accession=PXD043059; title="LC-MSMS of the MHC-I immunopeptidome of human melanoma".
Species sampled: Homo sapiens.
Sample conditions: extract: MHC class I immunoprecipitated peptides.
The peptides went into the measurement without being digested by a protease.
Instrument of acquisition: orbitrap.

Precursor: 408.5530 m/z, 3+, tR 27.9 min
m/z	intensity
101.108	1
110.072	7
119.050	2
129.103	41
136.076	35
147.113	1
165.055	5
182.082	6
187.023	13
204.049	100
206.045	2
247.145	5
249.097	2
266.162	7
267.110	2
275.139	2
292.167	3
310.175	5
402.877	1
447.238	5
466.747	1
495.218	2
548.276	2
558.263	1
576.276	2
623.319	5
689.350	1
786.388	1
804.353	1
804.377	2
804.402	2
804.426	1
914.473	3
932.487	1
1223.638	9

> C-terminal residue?
Tyrosine, i.e. Y.

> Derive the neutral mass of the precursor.
1222.637 Da; that is (m/z − 1.00728) times 3.

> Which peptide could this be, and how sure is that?
KYKDLEHKY
Confidence in the match: secure

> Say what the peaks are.
101.108 a1
110.072 H immonium
136.076 Y immonium
182.082 y1
275.139 b2-NH3
292.167 b2
310.175 y2
402.877 precursor-NH3+++
447.238 y3
466.747 y7++
495.218 internal-DLEH
548.276 y8++
558.263 y4-H2O
576.276 y4
689.350 y5
786.388 y6-H2O
804.377 y6
914.473 b7
932.487 y7
1223.638 precursor

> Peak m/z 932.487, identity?
The peak at m/z 932.487 is y7: the last 7 residues (KDLEHKY), charge 1+.